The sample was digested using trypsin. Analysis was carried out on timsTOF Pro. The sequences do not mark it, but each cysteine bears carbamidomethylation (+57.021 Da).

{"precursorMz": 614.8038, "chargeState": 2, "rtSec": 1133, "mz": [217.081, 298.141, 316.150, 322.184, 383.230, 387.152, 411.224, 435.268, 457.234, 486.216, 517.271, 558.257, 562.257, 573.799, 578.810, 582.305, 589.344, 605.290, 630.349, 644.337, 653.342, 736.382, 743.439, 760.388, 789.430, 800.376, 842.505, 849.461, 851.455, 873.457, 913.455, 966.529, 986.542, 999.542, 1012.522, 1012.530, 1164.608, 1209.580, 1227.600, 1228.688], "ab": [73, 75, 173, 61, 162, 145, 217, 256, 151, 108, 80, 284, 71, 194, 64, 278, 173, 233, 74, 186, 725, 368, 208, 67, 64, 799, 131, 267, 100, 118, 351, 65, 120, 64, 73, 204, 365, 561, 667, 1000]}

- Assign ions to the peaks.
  {"217.081": "b2", "298.141": "b3-H2O", "316.150": "b3", "322.184": "y2", "411.224": "b4-H2O", "435.268": "y3", "457.234": "y7^2+", "558.257": "b5-H2O", "582.305": "y4", "589.344": "y5-CH4SO", "653.342": "y5", "736.382": "y6-CH4SO", "800.376": "y6", "849.461": "y7-CH4SO", "913.455": "y7", "1012.530": "y8"}

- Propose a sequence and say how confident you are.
  1. ESVLM(+15.99)AM(+15.99)IFR	99%